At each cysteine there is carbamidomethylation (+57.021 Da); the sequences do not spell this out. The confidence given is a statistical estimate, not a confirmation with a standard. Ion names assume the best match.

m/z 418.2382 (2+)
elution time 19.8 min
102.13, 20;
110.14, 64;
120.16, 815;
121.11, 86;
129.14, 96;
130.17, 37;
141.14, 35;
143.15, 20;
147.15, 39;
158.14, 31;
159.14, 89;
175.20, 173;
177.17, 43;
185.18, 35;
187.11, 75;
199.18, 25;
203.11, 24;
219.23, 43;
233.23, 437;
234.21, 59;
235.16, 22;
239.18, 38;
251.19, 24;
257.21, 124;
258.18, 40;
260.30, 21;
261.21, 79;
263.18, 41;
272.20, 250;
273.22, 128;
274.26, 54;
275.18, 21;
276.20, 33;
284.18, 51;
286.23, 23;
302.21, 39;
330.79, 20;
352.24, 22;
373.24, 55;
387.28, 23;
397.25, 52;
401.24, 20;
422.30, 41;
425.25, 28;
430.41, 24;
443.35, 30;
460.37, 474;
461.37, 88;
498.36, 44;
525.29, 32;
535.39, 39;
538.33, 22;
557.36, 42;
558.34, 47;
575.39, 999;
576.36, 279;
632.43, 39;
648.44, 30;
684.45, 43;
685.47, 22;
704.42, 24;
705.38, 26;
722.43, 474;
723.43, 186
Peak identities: imm F (120.16); y1-NH3 (158.14); y1 (175.20); a2 (233.23); y2-NH3 (257.21); b2 (261.21); y2 (274.26); y3 (373.24); y4-NH3 (443.35); y4 (460.37); y4 iso1 (461.37); y5-H2O (557.36); y5-NH3 (558.34); y5 (575.39); y5 iso1 (576.36); y6-H2O (704.42); y6-NH3 (705.38); y6 (722.43); y6 iso1 (723.43)
Top candidate: LFDSVVR [confident]
Elemental formula: C38H62N10O11
Protein: Glutamyl-tRNA reductase (hemA, A9A333)
Measured neutral mass: 834.462 Da

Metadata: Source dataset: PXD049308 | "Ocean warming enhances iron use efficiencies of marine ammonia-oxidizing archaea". The specimen is from Nitrosopumilus maritimus SCM1. Sample conditions: strain: SCM1; material: whole cells; medium: trace metal clean medium with 1 mM ammonia. The digest was prepared with trypsin. The experiment used Orbitrap Fusion as its mass spectrometer. Fragments were measured at unit resolution, so match them within 0.5 m/z.